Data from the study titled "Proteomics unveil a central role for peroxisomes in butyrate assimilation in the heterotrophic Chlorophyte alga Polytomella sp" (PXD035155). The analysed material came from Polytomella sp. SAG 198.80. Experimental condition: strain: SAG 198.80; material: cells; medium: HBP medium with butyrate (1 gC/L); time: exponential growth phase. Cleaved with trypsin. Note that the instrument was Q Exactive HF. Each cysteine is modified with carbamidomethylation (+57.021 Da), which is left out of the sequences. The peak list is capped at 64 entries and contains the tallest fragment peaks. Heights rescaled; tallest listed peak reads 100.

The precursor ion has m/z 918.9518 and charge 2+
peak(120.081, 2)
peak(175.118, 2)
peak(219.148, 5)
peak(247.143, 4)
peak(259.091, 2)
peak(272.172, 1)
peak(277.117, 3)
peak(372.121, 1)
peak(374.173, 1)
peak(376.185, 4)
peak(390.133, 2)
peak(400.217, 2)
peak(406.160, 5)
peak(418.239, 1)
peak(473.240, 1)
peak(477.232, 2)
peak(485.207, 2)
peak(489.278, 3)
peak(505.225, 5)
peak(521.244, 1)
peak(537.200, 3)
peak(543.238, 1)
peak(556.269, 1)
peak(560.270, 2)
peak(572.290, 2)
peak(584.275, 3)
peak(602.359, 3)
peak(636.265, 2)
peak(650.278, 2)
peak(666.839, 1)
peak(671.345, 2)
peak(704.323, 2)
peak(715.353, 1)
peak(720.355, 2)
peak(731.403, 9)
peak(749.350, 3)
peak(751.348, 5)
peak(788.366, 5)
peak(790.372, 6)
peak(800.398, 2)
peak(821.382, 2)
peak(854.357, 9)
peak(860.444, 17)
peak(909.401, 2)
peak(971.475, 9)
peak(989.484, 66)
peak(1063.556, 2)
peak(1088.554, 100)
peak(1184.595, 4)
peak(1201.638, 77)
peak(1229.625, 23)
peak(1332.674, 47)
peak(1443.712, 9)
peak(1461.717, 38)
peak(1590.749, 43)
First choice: VFEEMLVEEEIAKDR, confident
Modifications: none; Molecular formula: C80H129N19O28S; Calculated mass: 1835.8975 Da; Error: -4.6 ppm; Bonds covered: 12 of 14; Neutral mass: 1835.889 Da; Residues whose order the peaks leave open: V1-F2, K13-D14
Peaks accounted for:
peak(120.081, 2) imm. F
peak(175.118, 2) y1
peak(219.148, 5) a2
peak(247.143, 4) b2
peak(259.091, 2) EE internal
peak(272.172, 1) ?
peak(277.117, 3) FE internal
peak(372.121, 1) EEM-H2O internal
peak(374.173, 1) EML internal
peak(376.185, 4) b3
peak(390.133, 2) EEM internal
peak(400.217, 2) ?
peak(406.160, 5) FEE internal
peak(418.239, 1) y3
peak(473.240, 1) EMLV internal
peak(477.232, 2) a4
peak(485.207, 2) ?
peak(489.278, 3) y4
peak(505.225, 5) b4
peak(521.244, 1) ?
peak(537.200, 3) FEEM internal
peak(543.238, 1) ?
peak(556.269, 1) ?
peak(560.270, 2) ?
peak(572.290, 2) ?
peak(584.275, 3) ?
peak(602.359, 3) y5
peak(636.265, 2) b5
peak(650.278, 2) ?
peak(666.839, 1) y11++
peak(671.345, 2) ?
peak(704.323, 2) ?
peak(715.353, 1) ?
peak(720.355, 2) ?
peak(731.403, 9) y6
peak(749.350, 3) b6
peak(751.348, 5) ?
peak(788.366, 5) ?
peak(790.372, 6) ?
peak(800.398, 2) ?
peak(821.382, 2) ?
peak(854.357, 9) ?
peak(860.444, 17) y7
peak(909.401, 2) ?
peak(971.475, 9) y8-H2O
peak(989.484, 66) y8
peak(1063.556, 2) ?
peak(1088.554, 100) y9
peak(1184.595, 4) ?
peak(1201.638, 77) y10
peak(1229.625, 23) ?
peak(1332.674, 47) y11
peak(1443.712, 9) y12-H2O
peak(1461.717, 38) y12
peak(1590.749, 43) y13